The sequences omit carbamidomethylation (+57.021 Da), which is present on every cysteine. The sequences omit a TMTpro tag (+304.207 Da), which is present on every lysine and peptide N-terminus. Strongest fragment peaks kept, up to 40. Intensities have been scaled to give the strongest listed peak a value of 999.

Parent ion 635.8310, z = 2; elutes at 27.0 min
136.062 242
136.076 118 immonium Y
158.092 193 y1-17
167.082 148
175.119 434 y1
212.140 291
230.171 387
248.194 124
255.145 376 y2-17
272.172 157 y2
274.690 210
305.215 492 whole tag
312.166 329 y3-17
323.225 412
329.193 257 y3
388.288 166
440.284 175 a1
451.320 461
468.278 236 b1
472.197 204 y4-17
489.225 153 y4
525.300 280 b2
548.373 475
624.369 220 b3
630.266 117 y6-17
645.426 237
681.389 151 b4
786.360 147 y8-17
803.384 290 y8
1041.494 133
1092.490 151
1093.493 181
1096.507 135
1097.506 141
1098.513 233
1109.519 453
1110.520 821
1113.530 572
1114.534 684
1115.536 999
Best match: YGVGTCGPR (prob. 99%)
Error: +1.1 ppm
Intensity explained: 36%
Cleavages seen: 8 of 8
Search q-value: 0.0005
From protein: Serine palmitoyltransferase 1 (Sptlc1, O35704)
Species: Mus musculus
Measured neutral mass: 1269.647 Da

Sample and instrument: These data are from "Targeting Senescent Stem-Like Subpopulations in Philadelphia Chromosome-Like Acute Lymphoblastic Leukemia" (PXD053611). The material is from Mus musculus. Sample conditions: run type: fraction series; material: leukemia cells from xenograft; health: CRLF2-rearranged Ph-like B-cell acute lymphoblastic leukemia; treatment: ruxolitinib in vivo; extract: TiO2 phosphopeptide enrichment; mixed channels: ruxolitinib 0, 3, 7, 28, 56 days in two xenograft models; fraction: 18. Proteins were digested with trypsin. Instrument: Q Exactive HF; fragmentation: HCD.